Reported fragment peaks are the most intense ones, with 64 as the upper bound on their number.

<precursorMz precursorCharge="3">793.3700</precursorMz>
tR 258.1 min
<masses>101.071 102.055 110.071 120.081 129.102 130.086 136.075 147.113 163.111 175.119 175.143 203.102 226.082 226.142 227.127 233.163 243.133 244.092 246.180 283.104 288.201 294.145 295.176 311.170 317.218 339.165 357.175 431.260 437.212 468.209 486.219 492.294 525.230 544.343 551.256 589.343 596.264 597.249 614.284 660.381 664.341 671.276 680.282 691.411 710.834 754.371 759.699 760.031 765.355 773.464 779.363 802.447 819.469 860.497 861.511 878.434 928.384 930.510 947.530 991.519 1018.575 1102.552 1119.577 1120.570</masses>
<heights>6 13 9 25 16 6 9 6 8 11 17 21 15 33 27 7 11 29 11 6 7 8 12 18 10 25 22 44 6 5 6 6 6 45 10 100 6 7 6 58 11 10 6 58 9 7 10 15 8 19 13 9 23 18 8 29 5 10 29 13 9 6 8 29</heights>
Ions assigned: y1+ +R = 175.119 | y2+ +I = 288.201 | y4+ +GF = 492.294 | y5+ +P = 589.343 | y5++ = 295.176 | y6+ +A = 660.381 | y7+ +L = 773.464 | y8+ +S = 860.497 | y9+ +S = 947.530 | y10+ +A = 1018.575 | b2+ +EN = 244.092 | b3+ +I = 357.175 | b4+ +E = 486.219 | b6+ +GA = 614.284 | y9-NH3+ = 930.510 | b2-H2O+ = 226.082 | b3-H2O+ = 339.165 | b4-H2O+ = 468.209 | b5-H2O+ = 525.230 | b6-H2O+ = 596.264 | b6-NH3+ = 597.249 | a1+ = 102.055 | int. IE = 243.133 | Q immonium = 101.071 | F immonium = 120.081
Peptide matches: {"ENIEGAQDATEN(+0.98)SASSLAPGFIR": "65%", "ENIEGAQ(+0.98)DATENSASSLAPGFIR": "15%", "ENIEGAQDATENSASSLAPGFIR via the M+1 peak": "15%"}
Source protein: Tyrosine-protein kinase ABL2 (ABL2, P42684); Residues: 590-612

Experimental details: Sample source (organism): Homo sapiens. Sample conditions: extract: multidrug inhibitor bead kinase enrichment; method: 2 m monolithic silica-C18 column, Q Exactive. Digestion was done with trypsin. Precursors were fragmented using HCD.